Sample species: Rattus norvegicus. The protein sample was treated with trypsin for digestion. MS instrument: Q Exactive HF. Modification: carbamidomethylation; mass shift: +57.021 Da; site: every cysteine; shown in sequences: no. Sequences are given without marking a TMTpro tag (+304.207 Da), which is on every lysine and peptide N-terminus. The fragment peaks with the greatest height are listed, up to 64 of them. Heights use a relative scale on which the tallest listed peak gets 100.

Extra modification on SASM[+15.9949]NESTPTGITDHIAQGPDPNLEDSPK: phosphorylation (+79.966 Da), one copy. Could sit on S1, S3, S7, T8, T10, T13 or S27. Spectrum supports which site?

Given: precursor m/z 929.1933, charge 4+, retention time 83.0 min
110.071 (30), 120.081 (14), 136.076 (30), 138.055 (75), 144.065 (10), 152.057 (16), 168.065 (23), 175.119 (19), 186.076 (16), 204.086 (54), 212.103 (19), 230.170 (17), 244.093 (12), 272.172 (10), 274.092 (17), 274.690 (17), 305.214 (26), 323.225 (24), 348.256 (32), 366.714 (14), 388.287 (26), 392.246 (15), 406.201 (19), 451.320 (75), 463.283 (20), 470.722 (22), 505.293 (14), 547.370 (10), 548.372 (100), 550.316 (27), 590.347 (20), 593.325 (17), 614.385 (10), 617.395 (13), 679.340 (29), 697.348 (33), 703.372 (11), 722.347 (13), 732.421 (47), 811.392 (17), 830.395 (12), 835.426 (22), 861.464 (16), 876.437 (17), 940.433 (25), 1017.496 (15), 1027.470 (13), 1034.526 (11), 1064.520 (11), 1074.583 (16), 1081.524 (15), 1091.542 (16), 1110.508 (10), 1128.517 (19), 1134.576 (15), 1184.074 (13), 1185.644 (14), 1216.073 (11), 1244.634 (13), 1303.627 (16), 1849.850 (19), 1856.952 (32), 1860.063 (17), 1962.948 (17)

The modification resides on S27; written in full, SASM[+15.9949]NESTPTGITDHIAQGPDPNLEDS[+79.9663]PK. The fragment evidence, b17²⁺ at 1017.496, b15 at 1849.850 and b16 at 1962.948, agrees with S27 but not with T13. b17²⁺ at 1017.496, b15 at 1849.850 and b16 at 1962.948 can be matched with the modification on S27, but not with it on T10. With the modification on S27 there is a fit to b8 at 1128.517, b15 at 1849.850 and b16 at 1962.948; with it on T8 there is not.

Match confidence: 0.99
Fragment annotation: 110.07 is H immonium; 212.10 is int(PN); 244.09 is int(NE); 274.69 is y2²⁺; 305.21 is intact tag; 366.71 is y4-H3PO4²⁺; 392.25 is b1; 451.32 is y1; 463.28 is b2; 548.37 is y2; 550.32 is b3; 593.33 is y8-H3PO4²⁺; 617.40 is y3-H3PO4; 679.34 is b4-H2O; 697.35 is b4; 732.42 is y4-H3PO4; 811.39 is b5; 830.40 is y4; 861.46 is y5-H3PO4; 876.44 is b6-CH4SO; 940.43 is b6; 1017.50 is b17²⁺; 1027.47 is b7; 1064.52 is b8-CH4SO; 1081.52 is b18²⁺; 1110.51 is b8-H2O; 1128.52 is b8; 1185.64 is y8-H3PO4; 1216.07 is b21²⁺; 1244.63 is y21-H3PO4²⁺; 1849.85 is b15; 1962.95 is b16